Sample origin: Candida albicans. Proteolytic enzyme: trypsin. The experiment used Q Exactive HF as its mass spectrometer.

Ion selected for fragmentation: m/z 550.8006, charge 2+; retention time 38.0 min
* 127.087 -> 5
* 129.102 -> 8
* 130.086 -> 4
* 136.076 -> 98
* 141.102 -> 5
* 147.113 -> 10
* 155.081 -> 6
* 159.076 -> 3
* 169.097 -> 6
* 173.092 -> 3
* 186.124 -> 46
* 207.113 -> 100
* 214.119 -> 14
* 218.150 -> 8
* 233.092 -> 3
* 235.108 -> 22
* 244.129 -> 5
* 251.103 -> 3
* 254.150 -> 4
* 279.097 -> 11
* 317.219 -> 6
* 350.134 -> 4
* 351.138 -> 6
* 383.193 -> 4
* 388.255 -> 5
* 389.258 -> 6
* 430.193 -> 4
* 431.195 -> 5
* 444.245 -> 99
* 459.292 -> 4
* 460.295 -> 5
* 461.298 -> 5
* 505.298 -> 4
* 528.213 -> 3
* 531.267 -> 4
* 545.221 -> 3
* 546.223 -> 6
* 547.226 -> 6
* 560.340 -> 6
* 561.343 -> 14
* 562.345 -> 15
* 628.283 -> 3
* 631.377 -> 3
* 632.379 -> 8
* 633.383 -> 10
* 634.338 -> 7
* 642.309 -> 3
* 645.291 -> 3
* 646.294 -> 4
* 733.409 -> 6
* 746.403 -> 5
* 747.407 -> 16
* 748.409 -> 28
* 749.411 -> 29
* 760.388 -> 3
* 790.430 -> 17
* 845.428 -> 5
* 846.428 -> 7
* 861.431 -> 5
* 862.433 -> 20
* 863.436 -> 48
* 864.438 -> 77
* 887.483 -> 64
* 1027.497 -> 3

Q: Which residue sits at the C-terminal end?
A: It is lysine (K).

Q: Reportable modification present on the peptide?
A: Negative.

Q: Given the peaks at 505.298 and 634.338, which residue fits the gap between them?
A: gap=129.040; residue=glutamate (E); residue mass=129.043

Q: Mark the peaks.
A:
mz,ion
129.102,y1-H2O
130.086,y1-NH3
147.113,y1
186.124,a2
214.119,b2
254.150,int(VPG)
383.193,int(PGVE)
444.245,y9++
505.298,y5
634.338,y6
733.409,y7
790.430,y8
887.483,y9

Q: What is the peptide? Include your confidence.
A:
- NVPGVETASVK	0.98

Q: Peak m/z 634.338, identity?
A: The annotation at m/z 634.338 is y6, which stands for the last 6 residues (ETASVK), charge 1+.

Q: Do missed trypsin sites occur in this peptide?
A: No site was missed.

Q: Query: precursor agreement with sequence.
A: The theoretical m/z is 550.8009, which gives an error of -0.6 ppm.